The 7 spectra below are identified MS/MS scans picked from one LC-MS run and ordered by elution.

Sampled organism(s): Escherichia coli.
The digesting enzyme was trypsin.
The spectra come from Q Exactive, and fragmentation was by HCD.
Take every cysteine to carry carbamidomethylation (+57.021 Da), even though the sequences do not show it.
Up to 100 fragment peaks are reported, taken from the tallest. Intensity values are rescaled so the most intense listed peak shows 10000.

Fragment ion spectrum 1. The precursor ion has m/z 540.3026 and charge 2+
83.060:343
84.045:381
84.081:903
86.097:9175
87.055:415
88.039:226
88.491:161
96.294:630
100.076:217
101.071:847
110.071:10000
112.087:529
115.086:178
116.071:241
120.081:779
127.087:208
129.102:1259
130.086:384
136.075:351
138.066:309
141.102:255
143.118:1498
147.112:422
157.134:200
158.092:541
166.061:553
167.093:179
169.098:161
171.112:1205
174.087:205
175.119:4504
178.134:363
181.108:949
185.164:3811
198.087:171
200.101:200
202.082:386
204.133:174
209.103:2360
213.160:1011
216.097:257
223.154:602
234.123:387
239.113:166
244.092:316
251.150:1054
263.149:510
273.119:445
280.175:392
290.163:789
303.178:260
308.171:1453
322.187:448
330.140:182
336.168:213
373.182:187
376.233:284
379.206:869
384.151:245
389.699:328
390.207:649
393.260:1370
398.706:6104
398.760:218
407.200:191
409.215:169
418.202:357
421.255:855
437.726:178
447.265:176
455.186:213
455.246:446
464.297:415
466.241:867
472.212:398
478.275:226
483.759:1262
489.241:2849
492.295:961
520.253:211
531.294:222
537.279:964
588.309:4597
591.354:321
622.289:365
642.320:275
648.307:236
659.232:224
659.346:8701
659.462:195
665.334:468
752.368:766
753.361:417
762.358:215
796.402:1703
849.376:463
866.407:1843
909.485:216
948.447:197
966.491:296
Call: IGLHAVAQDR, 99%
Modified residues: none | Precursor mass error: +2.1 ppm | From protein: Periplasmic nitrate reductase (napA, Q8XE47) | Neutral mass: 1078.591 Da
Annotation: 110.071 [immonium H]; 86.097 [immonium L/I]; 659.346 [y6]; 398.706 [y7++]; 588.309 [y5]; 175.119 [y1]; 489.241 [y4]; 209.103 [int HA]; 796.402 [y7]; 143.118 [a2]; 308.171 [int GLH]; 393.260 [a4]; 483.759 [y9++]; 171.112 [b2]; 251.150 [int LH]; 492.295 [b5]; 181.108 [int HA-CO]; 379.206 [int GLHA]; 421.255 [b4]; 101.071 [immonium Q]; 223.154 [int LH-CO]; 158.092 [y1-NH3]; 112.087 [immonium R-NH3]; 322.187 [int LHA]; 455.246 [y8++]; 273.119 [y2-NH3]; 464.297 [a5]; 472.212 [y4-NH3]; 84.045 [immonium Q-NH3]; 418.202 [y3]; 389.699 [y7-H2O++]; 591.354 [b6]; 244.092 [int QD]; 642.320 [y6-NH3]; 216.097 [int QD-CO]; 88.039 [immonium D]; 531.294 [precursor-H2O++]; 909.485 [y8]; 200.101 [int AQ]

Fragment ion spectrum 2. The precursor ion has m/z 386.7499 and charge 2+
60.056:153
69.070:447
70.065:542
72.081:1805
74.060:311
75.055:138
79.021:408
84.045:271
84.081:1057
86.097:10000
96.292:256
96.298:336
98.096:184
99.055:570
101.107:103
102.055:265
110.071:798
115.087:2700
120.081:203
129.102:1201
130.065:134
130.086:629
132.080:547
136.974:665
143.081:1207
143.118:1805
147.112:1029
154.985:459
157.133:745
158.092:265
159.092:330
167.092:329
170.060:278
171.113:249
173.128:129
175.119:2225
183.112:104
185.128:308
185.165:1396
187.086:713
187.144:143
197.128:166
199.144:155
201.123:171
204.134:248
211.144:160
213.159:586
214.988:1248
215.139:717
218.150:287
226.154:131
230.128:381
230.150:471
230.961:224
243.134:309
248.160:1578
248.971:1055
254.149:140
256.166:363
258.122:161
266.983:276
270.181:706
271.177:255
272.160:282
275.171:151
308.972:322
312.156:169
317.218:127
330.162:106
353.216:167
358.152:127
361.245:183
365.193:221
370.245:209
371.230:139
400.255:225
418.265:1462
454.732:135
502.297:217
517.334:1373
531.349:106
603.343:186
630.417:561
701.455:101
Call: AAIVGLTK, 99%
Modified residues: none | Precursor mass error: -0.2 ppm | From protein: Oxidoreductase UcpA (ucpA, Q8XBJ4) | Neutral mass: 771.485 Da
Annotation: 86.097 [immonium L/I]; 115.087 [a2]; 72.081 [immonium V]; 143.118 [int GL-CO]; 248.160 [y2]; 418.265 [y4]; 185.165 [int IV-CO]; 517.334 [y5]; 143.081 [b2]; 129.102 [y1-H2O]; 84.081 [immonium K-NH3]; 147.112 [y1]; 157.133 [int AI-CO]; 215.139 [int LT]; 270.181 [int IVG]; 130.086 [y1-NH3]; 213.159 [int IV]; 630.417 [y6]; 230.150 [y2-H2O]; 256.166 [b3]; 74.060 [immonium T]; 185.128 [int AI]; 272.160 [int GLT]; 171.113 [int GL]; 400.255 [y4-H2O]; 361.245 [y3]; 201.123 [y4-NH3++]; 197.128 [int LT-H2O]; 187.144 [int LT-CO]; 254.149 [int GLT-H2O]; 371.230 [int VGLT]; 101.107 [immonium K]; 701.455 [y7]

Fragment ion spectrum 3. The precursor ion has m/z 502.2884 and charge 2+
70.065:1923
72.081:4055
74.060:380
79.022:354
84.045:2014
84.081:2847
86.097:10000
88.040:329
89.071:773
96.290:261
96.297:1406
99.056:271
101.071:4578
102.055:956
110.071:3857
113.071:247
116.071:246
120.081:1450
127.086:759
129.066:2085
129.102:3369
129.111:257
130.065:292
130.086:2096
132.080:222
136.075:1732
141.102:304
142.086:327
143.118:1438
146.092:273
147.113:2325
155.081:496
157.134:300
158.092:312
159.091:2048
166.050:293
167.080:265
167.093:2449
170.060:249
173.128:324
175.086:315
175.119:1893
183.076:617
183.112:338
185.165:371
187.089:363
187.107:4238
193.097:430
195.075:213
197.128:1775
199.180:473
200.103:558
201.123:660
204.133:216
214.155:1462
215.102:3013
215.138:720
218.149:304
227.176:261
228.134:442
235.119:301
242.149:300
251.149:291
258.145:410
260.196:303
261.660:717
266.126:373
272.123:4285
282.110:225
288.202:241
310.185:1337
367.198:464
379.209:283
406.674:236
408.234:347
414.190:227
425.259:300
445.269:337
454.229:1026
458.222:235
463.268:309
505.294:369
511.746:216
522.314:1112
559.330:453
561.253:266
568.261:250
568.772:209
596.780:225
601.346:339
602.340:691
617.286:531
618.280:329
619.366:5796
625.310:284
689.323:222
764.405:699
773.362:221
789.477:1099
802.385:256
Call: DVGIPPHLR, 99%
Modified residues: none | Precursor mass error: +1.2 ppm | From protein: Lactaldehyde reductase (fucO, P0A9S2) | Neutral mass: 1002.562 Da
Annotation: 86.097 [immonium L/I]; 619.366 [y5]; 272.123 [b3]; 187.107 [a2]; 72.081 [immonium V]; 110.071 [immonium H]; 215.102 [b2]; 70.065 [immonium P]; 175.119 [y1]; 310.185 [y5++]; 522.314 [y4]; 789.477 [y7]; 261.660 [y4++]; 602.340 [y5-NH3]; 367.198 [b4-H2O]; 408.234 [y3-NH3]; 88.040 [a1]; 158.092 [y1-NH3]; 235.119 [int PH]; 425.259 [y3]; 251.149 [int HL]; 288.202 [y2]

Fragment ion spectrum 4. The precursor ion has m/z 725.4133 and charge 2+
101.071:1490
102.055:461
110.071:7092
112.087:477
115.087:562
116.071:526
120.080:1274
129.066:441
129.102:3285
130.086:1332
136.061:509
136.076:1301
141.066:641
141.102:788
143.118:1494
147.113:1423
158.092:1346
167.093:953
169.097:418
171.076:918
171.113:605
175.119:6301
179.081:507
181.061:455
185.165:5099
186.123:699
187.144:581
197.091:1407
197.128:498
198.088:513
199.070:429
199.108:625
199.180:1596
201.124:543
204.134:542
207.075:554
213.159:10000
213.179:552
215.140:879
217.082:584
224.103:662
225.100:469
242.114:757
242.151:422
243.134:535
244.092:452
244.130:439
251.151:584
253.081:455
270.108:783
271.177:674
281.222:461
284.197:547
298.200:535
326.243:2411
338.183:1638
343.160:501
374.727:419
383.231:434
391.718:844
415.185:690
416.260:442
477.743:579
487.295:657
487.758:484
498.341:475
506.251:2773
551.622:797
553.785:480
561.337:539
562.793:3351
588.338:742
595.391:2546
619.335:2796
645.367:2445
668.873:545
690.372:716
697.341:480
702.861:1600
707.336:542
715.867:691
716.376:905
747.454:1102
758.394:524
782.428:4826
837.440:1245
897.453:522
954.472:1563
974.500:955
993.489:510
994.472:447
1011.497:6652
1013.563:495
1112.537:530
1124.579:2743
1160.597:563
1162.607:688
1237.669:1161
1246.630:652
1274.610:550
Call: LVIIGGDHGTAGAIR, 99%
Modified residues: none | Precursor mass error: +1.4 ppm | From protein: Bifunctional NAD(P)H-hydrate repair enzyme Nnr (nnr, P31806) | Neutral mass: 1448.812 Da
Annotation: 213.159 [b2]; 110.071 [immonium H]; 1011.497 [y11]; 175.119 [y1]; 185.165 [a2]; 782.428 [y8]; 562.793 [y12++]; 619.335 [y13++]; 506.251 [y11++]; 1124.579 [y12]; 645.367 [y7]; 326.243 [b3]; 954.472 [y10]; 143.118 [int IG-CO]; 101.071 [int AG-CO]; 158.092 [y1-NH3]; 1237.669 [y13]; 391.718 [y8++]; 588.338 [y6]; 1162.607 [b13]; 271.177 [y2-NH3]; 487.295 [y5]; 171.113 [int IG]; 477.743 [y10++]; 284.197 [int IIG]; 668.873 [y14++]; 897.453 [y9]; 993.489 [y11-H2O]; 343.160 [int IGGD]; 553.785 [y12-H2O++]; 112.087 [immonium R-NH3]; 994.472 [y11-NH3]; 416.260 [y4]; 129.066 [int AG]; 242.151 [int GAI]

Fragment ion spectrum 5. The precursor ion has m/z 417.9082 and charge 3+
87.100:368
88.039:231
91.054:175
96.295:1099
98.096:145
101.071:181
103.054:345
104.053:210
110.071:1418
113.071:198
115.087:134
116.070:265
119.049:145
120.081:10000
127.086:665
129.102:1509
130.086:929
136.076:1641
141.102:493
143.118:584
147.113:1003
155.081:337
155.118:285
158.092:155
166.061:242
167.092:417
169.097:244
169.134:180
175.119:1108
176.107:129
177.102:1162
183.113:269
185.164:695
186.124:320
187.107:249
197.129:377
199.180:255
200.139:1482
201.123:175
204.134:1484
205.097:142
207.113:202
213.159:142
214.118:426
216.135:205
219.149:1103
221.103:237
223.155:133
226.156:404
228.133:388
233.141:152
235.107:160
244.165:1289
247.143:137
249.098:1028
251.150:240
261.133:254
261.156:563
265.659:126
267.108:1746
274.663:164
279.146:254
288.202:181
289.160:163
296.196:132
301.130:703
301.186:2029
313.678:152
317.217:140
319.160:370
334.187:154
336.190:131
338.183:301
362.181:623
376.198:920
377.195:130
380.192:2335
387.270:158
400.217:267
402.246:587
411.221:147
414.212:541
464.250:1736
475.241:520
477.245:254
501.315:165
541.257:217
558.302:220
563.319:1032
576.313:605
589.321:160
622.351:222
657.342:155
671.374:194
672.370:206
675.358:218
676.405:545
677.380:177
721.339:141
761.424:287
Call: EHIPVLVYGPK, 99%
Modified residues: none | Precursor mass error: +0.4 ppm | From protein: Phosphopentomutase (deoB, P0A6K8) | Neutral mass: 1250.703 Da
Annotation: 380.192 [b3]; 301.186 [y3]; 267.108 [b2]; 464.250 [y4]; 136.076 [immonium Y]; 129.102 [y1-H2O]; 110.071 [immonium H]; 244.165 [y2]; 563.319 [y5]; 249.098 [b2-H2O]; 147.113 [y1]; 130.086 [y1-NH3]; 362.181 [b3-H2O]; 576.313 [b5]; 676.405 [y6]; 226.156 [y2-H2O]; 477.245 [b4]; 558.302 [b5-H2O]

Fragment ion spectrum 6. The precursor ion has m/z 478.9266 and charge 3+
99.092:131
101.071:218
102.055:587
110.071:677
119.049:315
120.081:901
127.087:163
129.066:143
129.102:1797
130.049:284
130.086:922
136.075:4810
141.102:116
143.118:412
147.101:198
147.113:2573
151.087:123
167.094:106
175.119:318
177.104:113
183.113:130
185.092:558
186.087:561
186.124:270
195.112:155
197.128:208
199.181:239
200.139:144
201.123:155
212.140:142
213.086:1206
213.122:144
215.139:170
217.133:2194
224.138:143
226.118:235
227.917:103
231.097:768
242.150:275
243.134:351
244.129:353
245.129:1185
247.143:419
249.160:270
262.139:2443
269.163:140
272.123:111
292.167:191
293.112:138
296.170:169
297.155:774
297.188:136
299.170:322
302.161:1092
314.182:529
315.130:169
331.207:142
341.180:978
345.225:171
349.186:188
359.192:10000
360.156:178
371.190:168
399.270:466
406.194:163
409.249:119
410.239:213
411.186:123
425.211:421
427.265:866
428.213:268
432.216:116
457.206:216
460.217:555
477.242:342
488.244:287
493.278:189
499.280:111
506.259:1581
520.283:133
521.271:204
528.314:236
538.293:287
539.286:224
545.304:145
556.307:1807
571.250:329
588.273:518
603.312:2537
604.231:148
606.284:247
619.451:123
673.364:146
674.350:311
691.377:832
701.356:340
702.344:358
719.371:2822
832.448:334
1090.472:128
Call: KGQIEYIPFPDK, 99%
Modified residues: none | Precursor mass error: +1.7 ppm | From protein: ADP-L-glycero-D-manno-heptose-6-epimerase (hldD, P67911) | Neutral mass: 1433.758 Da
Annotation: 359.192 [y3]; 136.075 [immonium Y]; 719.371 [b6]; 147.113 [y1]; 603.312 [y5]; 262.139 [y2]; 217.133 [int PF-CO]; 556.307 [b5]; 129.102 [y1-H2O]; 506.259 [y4]; 213.086 [int PD]; 245.129 [int PF]; 302.161 [y5++]; 341.180 [y3-H2O]; 130.086 [y1-NH3]; 120.081 [immonium F]; 427.265 [b4]; 691.377 [a6]; 297.155 [b3-NH3]; 102.055 [immonium E]; 186.087 [int GQ]; 185.092 [int PD-CO]; 314.182 [b3]; 399.270 [a4]; 702.344 [b6-NH3]; 244.129 [y2-H2O]; 243.134 [int IE]; 701.356 [b6-H2O]; 832.448 [b7]; 299.170 [int GQI]; 488.244 [y4-H2O]; 538.293 [b5-H2O]; 242.150 [int QI]; 186.124 [b2]; 428.213 [int GQIE]; 528.314 [a5]; 539.286 [b5-NH3]; 101.071 [immonium Q]; 457.206 [int PFPD]; 410.239 [b4-NH3]; 521.271 [int YIPF]; 360.156 [int FPD]; 215.139 [int IE-CO]; 296.170 [b3-H2O]; 371.190 [int QIE]; 406.194 [int IEY]; 293.112 [int EY]

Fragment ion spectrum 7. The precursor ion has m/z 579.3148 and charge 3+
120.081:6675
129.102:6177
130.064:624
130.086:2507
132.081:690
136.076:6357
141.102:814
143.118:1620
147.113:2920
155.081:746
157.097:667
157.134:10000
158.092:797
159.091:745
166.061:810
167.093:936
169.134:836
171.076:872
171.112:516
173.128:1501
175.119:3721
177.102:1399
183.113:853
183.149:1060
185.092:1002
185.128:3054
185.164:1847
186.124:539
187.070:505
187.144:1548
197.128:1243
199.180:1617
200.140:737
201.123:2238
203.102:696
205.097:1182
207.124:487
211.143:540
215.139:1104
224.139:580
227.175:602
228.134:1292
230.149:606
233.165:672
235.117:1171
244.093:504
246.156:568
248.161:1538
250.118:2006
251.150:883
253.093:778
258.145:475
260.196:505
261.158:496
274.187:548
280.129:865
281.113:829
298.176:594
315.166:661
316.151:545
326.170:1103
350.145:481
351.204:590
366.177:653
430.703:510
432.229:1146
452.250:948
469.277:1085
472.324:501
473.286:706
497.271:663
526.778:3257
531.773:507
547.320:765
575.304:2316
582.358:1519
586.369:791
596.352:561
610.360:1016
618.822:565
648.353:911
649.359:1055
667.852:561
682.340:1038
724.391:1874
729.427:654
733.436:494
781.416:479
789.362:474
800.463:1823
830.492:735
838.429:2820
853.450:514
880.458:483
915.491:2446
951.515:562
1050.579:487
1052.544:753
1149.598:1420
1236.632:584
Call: ALTTISPHDAQELIAR, 99%
Modified residues: none | Precursor mass error: -2.2 ppm | From protein: Thiosulfate sulfurtransferase YgaP (ygaP, P55734) | Neutral mass: 1734.923 Da
Annotation: 157.134 [a2]; 175.119 [y1]; 526.778 [y9++]; 185.128 [b2]; 915.491 [y8]; 575.304 [y10++]; 800.463 [y7]; 1149.598 [y10]; 158.092 [y1-NH3]; 1052.544 [y9]; 729.427 [y6]; 298.176 [int ISP]; 1236.632 [y11]; 246.156 [y2]; 618.822 [y11++]; 472.324 [y4]; 350.145 [int PHD]; 781.416 [b15++]